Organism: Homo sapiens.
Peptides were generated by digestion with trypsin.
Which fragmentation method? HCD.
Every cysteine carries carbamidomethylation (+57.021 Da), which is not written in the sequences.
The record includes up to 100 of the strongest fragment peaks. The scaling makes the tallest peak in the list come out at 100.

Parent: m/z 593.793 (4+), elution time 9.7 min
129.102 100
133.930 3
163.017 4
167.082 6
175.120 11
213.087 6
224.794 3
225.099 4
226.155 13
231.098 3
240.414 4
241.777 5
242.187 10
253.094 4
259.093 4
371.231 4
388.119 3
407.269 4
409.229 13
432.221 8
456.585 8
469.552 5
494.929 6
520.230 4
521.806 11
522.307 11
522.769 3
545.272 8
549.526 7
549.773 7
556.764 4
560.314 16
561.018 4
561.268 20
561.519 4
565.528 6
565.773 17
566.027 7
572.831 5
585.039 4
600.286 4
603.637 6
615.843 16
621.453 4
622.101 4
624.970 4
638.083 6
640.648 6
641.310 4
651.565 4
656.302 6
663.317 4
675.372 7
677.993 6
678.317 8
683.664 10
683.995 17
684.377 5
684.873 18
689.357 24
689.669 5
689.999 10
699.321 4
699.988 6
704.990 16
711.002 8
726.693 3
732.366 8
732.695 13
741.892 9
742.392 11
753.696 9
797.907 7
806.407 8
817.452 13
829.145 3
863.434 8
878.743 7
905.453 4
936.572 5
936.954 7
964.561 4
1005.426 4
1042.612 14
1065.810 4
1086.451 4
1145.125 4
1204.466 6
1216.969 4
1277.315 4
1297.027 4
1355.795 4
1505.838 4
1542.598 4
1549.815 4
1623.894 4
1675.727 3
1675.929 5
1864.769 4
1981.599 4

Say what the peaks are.
175.12: y1 +R
432.22: y3 +QE
560.31: y4 +K
689.36: y5 +E
817.45: y6 +K
409.23: y6^2
1042.61: y8 +PK
521.81: y8^2
615.84: y10^2 +ST
684.38: y11^2 +H
456.59: y11^3
741.89: y12^2 +D
494.93: y12^3
806.41: y13^2 +E
863.43: y14^2 +N
936.95: y15^2 +M(ox)
624.97: y15^3
711.00: y17^3 +EE
753.70: y18^3 +K
565.53: y18^4
242.19: b2 +IK
371.23: b3 +E
1005.43: b8
675.37: y11-H2O^2
797.91: y13-NH3^2
522.31: y8^2+i
742.39: y12^2+i

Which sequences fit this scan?
IKEEM(ox)NEDHSTPKKEKQER, confident